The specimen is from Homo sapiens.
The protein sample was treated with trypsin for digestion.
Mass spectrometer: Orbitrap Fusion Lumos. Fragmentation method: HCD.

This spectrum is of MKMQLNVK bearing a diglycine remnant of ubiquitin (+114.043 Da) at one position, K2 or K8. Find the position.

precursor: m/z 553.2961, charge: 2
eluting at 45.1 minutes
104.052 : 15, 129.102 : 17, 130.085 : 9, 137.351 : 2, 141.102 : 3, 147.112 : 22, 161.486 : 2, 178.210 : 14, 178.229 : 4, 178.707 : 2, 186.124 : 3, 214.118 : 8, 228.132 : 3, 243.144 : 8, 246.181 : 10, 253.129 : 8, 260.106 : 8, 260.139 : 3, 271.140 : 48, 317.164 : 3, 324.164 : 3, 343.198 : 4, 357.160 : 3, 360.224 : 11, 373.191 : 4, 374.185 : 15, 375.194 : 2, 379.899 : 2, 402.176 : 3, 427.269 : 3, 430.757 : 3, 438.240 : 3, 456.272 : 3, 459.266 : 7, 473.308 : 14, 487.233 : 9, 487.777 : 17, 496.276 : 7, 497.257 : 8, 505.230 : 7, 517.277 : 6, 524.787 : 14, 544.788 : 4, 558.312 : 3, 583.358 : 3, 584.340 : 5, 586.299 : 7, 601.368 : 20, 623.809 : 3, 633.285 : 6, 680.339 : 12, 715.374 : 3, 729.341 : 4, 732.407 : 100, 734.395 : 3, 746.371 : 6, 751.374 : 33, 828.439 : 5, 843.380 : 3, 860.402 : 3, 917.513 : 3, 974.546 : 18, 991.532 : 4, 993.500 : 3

Assigned site K2: MK(gg)MQLNVK. Supporting ion data: y1 at 147.112, y5 at 601.368 and y6 at 732.407. Fit: K2, not K8.

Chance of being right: 99%
Annotated peaks:
732.41: y6
147.11: y1
601.37: y5
974.55: y7
129.10: y1-H2O
487.78: y7^2+
374.19: b2
104.05: Imm-M
473.31: y4
360.22: y3
246.18: y2
487.23: internal-MQLN
130.09: y1-NH3
260.11: internal-MQ
214.12: internal-NV
505.23: b3
633.29: b4
746.37: b5
584.34: y5-NH3
343.20: y3-NH3
544.79: parent-NH3^2+
729.34: b5-NH3
373.19: internal-MQL
860.40: b6
228.13: internal-LN
186.12: internal-NV-CO
843.38: b6-NH3
357.16: b2-NH3
715.37: y6-NH3